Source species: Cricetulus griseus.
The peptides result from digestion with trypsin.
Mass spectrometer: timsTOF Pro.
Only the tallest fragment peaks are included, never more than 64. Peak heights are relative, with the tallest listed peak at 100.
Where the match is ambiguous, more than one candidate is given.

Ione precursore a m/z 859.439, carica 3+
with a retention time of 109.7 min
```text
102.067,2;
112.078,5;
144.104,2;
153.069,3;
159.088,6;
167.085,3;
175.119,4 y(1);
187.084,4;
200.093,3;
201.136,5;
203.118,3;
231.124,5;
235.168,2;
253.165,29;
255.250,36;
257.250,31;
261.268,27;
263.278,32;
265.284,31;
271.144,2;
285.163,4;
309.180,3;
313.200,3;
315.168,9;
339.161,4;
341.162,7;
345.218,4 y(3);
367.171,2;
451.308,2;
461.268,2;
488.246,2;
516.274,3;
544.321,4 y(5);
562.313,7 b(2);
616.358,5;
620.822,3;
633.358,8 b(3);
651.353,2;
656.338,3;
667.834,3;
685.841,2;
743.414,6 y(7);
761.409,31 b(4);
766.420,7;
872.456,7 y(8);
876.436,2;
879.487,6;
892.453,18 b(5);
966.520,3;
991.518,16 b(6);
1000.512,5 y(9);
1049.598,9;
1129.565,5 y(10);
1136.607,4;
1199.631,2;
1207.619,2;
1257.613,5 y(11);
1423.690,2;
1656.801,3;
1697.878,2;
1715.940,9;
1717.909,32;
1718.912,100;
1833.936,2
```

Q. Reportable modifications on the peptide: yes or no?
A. Yes, this peptide has a TMTpro tag on the N-terminus.

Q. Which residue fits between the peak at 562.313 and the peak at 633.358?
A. The difference is 71.045, which corresponds to alanine (A), residue mass 71.037.

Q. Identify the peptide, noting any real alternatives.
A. {"(tmtpro)-EQAQMVQSLQEQEQAAQGLR": 0.99}

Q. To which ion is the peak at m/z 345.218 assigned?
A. It is y(3) at m/z 345.218: the last 3 residues (GLR), charge 1+.